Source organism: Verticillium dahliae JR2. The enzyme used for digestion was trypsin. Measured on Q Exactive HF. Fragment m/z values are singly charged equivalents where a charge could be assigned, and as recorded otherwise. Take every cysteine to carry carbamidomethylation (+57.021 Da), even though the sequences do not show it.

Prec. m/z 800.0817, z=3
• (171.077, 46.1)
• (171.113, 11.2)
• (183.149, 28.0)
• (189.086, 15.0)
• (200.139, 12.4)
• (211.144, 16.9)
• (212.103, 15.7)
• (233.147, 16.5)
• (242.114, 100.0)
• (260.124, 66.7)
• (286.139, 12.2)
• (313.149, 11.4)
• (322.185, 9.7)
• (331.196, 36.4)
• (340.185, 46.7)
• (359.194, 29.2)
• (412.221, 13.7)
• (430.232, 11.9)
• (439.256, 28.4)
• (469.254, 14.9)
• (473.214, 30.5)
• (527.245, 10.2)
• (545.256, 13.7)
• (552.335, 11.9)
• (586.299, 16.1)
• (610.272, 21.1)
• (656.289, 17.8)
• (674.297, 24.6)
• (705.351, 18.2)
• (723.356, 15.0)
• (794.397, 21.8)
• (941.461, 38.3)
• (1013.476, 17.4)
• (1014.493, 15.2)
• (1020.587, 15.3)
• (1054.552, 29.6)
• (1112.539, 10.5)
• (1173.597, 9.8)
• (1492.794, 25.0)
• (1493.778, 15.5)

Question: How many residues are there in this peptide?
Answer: 22 residues long.

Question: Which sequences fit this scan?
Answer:
- TSAVADEPIEVLFALHPNFNIT, probability 0.99

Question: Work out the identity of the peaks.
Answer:
- 233.147: y2 +IT
- 705.351: y6
- 1173.597: y10
- 189.086: b2 +TS
- 260.124: b3 +A
- 359.194: b4 +V
- 430.232: b5 +A
- 545.256: b6 +D
- 674.297: b7 +E
- 1013.476: b10 +PIE
- 1112.539: b11 +V
- 469.254: y8-H2O++
- 171.077: b2-H2O
- 242.114: b3-H2O
- 412.221: b5-H2O
- 527.245: b6-H2O
- 656.289: b7-H2O
- 331.196: a4
- 794.397: precursor-NH3+++
- 171.113: int AV
- 183.149: int PI-CO
- 211.144: int PI
- 212.103: int PN
- 286.139: int VAD
- 322.185: int ALH
- 340.185: int EPI
- 439.256: int PIEV
- 473.214: int PNFN
- 552.335: int PIEVL
- 586.299: int PNFNI

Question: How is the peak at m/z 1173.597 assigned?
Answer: Peak m/z 1173.597 -> y10: the last 10 residues (FALHPNFNIT), charge 1+.

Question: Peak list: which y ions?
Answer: y2, y6 and y10.

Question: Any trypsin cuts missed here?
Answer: None.

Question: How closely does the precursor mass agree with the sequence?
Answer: Error +0.7 ppm vs. calculated m/z 800.0812.